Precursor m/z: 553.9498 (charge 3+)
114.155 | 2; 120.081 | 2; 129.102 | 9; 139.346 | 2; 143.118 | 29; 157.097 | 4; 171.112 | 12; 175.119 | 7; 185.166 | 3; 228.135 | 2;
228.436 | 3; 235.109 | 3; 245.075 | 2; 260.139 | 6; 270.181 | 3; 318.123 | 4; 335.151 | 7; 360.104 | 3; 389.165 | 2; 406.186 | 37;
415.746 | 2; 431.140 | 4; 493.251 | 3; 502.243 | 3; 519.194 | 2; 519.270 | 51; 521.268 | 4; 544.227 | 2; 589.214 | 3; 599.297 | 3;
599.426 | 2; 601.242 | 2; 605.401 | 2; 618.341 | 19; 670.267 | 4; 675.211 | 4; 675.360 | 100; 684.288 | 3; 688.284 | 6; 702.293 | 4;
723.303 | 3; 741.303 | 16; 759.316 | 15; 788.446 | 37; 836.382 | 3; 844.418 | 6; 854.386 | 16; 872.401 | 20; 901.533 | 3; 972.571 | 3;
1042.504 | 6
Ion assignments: 129.102 (internal GV-CO) | 143.118 (a(2)) | 157.097 (internal GV) | 171.112 (b(2)) | 175.119 (y(1)) | 228.135 (b(3)) | 245.075 (internal DE) | 260.139 (y(4)(2+)) | 270.181 (internal IGV) | 318.123 (y(2)-NH3) | 335.151 (y(2)) | 360.104 (internal DED) | 389.165 (y(3)-NH3) | 406.186 (y(3)) | 431.140 (internal DEDA) | 502.243 (y(4)-NH3) | 519.270 (y(4)) | 618.341 (y(5)) | 670.267 (b(7)-H2O) | 675.360 (y(6)) | 688.284 (b(7)) | 741.303 (b(8)-H2O) | 759.316 (b(8)) | 788.446 (y(7)) | 854.386 (b(9)-H2O) | 872.401 (b(9)) | 901.533 (y(8)) | 972.571 (y(9)) | 1042.504 (b(11))
Interpretation: GLGTDEDAIIGVLAC[+57.0215]R
Certainty: firm
Modified residues: carbamidomethylation on C15; Formula: C69H118N20O25S; Calculated mass: 1658.8298 Da; Backbone bonds with an ion: 11 of 15; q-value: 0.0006; From protein: Annexin A4 (Anxa4, P55260); Observed mass: 1658.828 Da; Order not fixed by the main ion series: G1-L2, T4-D7

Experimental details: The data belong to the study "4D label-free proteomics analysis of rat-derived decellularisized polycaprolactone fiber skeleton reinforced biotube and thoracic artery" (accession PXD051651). The origin of the sample is Rattus norvegicus. Sample conditions: material: decellularized polycaprolactone fiber reinforced biotube. The proteins had been digested by trypsin. Fragmentation: HCD; instrument: Orbitrap Fusion.